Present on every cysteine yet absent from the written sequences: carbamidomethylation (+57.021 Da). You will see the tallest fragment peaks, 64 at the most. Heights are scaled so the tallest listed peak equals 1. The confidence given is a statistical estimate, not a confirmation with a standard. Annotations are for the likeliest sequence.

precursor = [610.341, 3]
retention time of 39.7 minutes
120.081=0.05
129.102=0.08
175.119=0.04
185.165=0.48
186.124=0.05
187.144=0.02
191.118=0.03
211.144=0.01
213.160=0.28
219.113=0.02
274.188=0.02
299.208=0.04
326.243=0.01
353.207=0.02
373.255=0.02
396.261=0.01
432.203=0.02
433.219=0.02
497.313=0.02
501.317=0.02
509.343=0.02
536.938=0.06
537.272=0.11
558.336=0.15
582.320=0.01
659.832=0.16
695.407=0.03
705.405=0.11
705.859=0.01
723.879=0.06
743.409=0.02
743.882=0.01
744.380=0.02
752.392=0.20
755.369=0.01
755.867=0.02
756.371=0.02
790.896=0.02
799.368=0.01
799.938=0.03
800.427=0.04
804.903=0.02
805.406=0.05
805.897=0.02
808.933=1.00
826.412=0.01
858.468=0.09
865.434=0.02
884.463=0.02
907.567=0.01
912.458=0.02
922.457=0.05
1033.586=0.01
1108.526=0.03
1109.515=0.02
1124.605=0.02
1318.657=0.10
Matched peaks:
  175.119 y1
  274.188 y2
  373.255 y3
  501.317 y4
  558.336 y5
  705.405 y6
  353.207 y6^2
  865.434 y7
  433.219 y7^2
  922.457 y8
  1108.526 y10
  1318.657 y12
  659.832 y12^2
  723.879 y13^2
  752.392 y14^2
  808.933 y15^2
  858.468 y16^2
  213.160 b2
  326.243 b3
  907.567 b9
  1124.605 b11
  743.882 y14-17^2
  800.427 y15-17^2
  185.165 a2
  186.124 internal GK
  211.144 internal PL
  299.208 internal LGK
  396.261 internal LGKP
  120.081 immonium F
Potential peptides:
#1 LVLGKPLGEGCFGQVVR | firm, 99%
Modifications: only the fixed ones
Chemical formula: C82H137N23O22S
Monoisotopic mass: 1828.0029 Da
Backbone bonds with an ion: 14 of 16
Precursor neutral mass: 1828.001 Da
Order taken from the database: P6-L7, G8-E9

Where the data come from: Acquired with HCD fragmentation. The sample consists of synthetic peptides.